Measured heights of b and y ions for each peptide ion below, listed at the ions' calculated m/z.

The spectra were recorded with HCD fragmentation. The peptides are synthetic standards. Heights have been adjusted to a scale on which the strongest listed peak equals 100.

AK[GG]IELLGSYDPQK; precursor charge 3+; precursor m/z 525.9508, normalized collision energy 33
147.113, 5% (y1)
244.129, 3% (y4++)
275.171, 4% (y2)
278.658, 2% (b4++)
314.182, 8% (b2)
325.661, 3% (y5++)
335.200, 2% (b5++)
369.177, 2% (y6++)
372.224, 99% (y3)
427.266, 13% (b3)
487.251, 20% (y4)
556.309, 33% (b4)
650.314, 21% (y5)
669.393, 75% (b5)
737.346, 20% (y6)
782.477, 5% (b6)
794.368, 100% (y7)
839.499, 3% (b7)
907.452, 8% (y8)
1020.536, 1% (y9)

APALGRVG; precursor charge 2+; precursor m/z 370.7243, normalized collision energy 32
169.097, 26% (b2)
175.108, 3% (y2)
240.134, 6% (b3)
335.206, 24% (y7++)
388.230, 26% (y4)
501.314, 55% (y5)
572.352, 100% (y6)
669.404, 13% (y7)

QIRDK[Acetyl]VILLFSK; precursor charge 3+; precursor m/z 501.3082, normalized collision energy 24
147.113, 4% (y1)
234.145, 12% (y2)
242.150, 2% (b2)
247.652, 2% (y4++)
304.194, 6% (y5++)
342.195, 19% (b5++)
360.736, 16% (y6++)
381.213, 22% (y3)
391.730, 27% (b6++)
448.272, 12% (b7++)
494.297, 58% (y4)
504.814, 8% (b8++)
513.278, 17% (b4)
552.837, 3% (y9++)
561.356, 2% (b9++)
607.381, 100% (y5)
630.887, 24% (y10++)
683.383, 17% (b5)
687.429, 10% (y11++)
720.465, 91% (y6)
782.452, 34% (b6)
819.534, 10% (y7)
895.536, 10% (b7)
1008.620, 2% (b8)
1104.666, 1% (y9)

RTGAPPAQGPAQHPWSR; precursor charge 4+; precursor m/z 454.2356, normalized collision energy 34
158.092, 1% (b3++)
175.119, 11% (y1)
242.137, 15% (b5++)
262.151, 3% (y2)
273.145, 5% (y4++)
290.664, 5% (b6++)
315.178, 4% (b3)
326.182, 2% (b7++)
326.835, 2% (y8+++)
341.675, 2% (y5++)
386.215, 100% (b4)
418.722, 1% (b9++)
441.222, 3% (y7++)
444.558, 2% (y12+++)
448.230, 5% (y3)
476.909, 21% (y13+++)
483.267, 10% (b5)
489.749, 9% (y8++)
518.260, 15% (y9++)
545.283, 48% (y4)
582.289, 2% (y10++)
617.807, 3% (y11++)
651.357, 13% (b7)
666.334, 9% (y12++)
682.342, 19% (y5)
714.860, 6% (y13++)
750.379, 2% (y14++)
810.401, 5% (y6)
881.438, 4% (y7)
978.490, 5% (y8)
1035.512, 5% (y9)

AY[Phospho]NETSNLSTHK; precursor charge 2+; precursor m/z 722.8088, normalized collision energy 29
147.113, 12% (y1)
284.172, 21% (y2)
315.074, 62% (b2)
385.219, 17% (y3)
429.117, 49% (b3)
472.251, 41% (y4)
558.160, 38% (b4)
565.775, 25% (y10++)
585.336, 25% (y5)
659.207, 12% (b5)
687.290, 17% (y11++)
699.378, 31% (y6)
786.410, 66% (y7)
860.282, 3% (b7)
887.458, 100% (y8)
973.366, 14% (b8)
1016.501, 34% (y9)
1130.544, 49% (y10)
1298.505, 8% (b11)

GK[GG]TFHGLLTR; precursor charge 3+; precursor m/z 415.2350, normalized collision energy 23
300.167, 9% (b2)
343.174, 12% (b5++)
348.711, 24% (y6++)
389.251, 15% (y3)
422.245, 12% (y7++)
428.227, 3% (b7++)
472.769, 100% (y8++)
502.335, 6% (y4)
559.356, 36% (y5)
593.838, 24% (y9++)
696.415, 6% (y6)